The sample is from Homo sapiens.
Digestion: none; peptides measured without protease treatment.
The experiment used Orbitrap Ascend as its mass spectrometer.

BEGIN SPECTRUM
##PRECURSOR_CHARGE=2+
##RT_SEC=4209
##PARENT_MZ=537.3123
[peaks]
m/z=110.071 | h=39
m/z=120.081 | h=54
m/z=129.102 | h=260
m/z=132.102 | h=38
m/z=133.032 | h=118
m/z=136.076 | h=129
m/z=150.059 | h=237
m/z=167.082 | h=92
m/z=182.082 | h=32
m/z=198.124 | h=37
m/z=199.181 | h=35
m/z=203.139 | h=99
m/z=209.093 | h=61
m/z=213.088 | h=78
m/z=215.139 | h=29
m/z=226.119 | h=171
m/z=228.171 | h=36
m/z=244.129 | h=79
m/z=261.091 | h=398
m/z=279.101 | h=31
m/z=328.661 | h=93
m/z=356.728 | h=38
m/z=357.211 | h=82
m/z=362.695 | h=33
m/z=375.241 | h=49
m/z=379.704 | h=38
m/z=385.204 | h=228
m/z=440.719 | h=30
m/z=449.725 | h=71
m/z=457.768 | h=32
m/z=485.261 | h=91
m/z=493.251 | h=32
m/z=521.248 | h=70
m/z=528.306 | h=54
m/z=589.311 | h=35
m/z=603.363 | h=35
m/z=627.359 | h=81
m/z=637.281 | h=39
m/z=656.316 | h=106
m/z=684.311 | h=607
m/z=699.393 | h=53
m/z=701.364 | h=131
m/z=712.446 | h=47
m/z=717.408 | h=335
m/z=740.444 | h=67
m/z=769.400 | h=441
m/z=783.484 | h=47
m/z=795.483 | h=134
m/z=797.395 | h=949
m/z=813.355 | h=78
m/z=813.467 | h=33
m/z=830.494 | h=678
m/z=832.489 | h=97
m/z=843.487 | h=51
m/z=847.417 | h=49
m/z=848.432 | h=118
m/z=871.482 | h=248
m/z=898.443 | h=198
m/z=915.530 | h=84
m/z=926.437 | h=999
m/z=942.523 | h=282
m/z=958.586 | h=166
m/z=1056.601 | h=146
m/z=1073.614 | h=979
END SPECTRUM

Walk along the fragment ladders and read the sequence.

A neutral mass of 1072.610 Da follows from the precursor at m/z 537.3123 with charge 2+.

y series, C-terminal residue first, counted from water plus a proton (19.018):
y1 132.102: +113.084 = L/I
y2 203.139: +71.037 = A
y(n) 603.363: +400.224 = a gap, left open
y(n) 717.408: +114.045 = N
y(n) 830.494: +113.086 = L/I
y(n) 958.586: +128.092 = K
The whole peptide (MH+) lies 115.03 above the last y ion, matching D

b fragments, read from the N-terminus, starting with one proton (1.007):
b2 244.129: +243.122 = a gap that could be D + K, or R + S
b3 357.211: +113.082 = L/I
b5 627.359: +270.148 = a gap that could be N + R
b6 740.444: +113.085 = L/I
b7 871.482: +131.038 = M
b8 942.523: +71.041 = A
From: last b ion; to: whole peptide (MH+ - H2O); difference: 113.08 = L/I

The complement of y 603.363 lies 156.10 from b 627.359: R

Peptide matched to the spectrum: DKLNRIMAL, computed mass 1072.606 Da. Telling L from I takes more than these masses.

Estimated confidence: confident
Peak labels: precursor+ = 1073.614, y7+ = 830.494, y6+ = 717.408, b8+ = 942.523, b7+ = 871.482, b2-H2O+ = 226.119, y8+ = 958.586, y2+ = 203.139, b3+ = 357.211, b5+ = 627.359, b2+ = 244.129, b6+ = 740.444, precursor-H2O++ = 528.306, a7+ = 843.487, a6+ = 712.446, y1+ = 132.102, y5+ = 603.363, y7-NH3+ = 813.467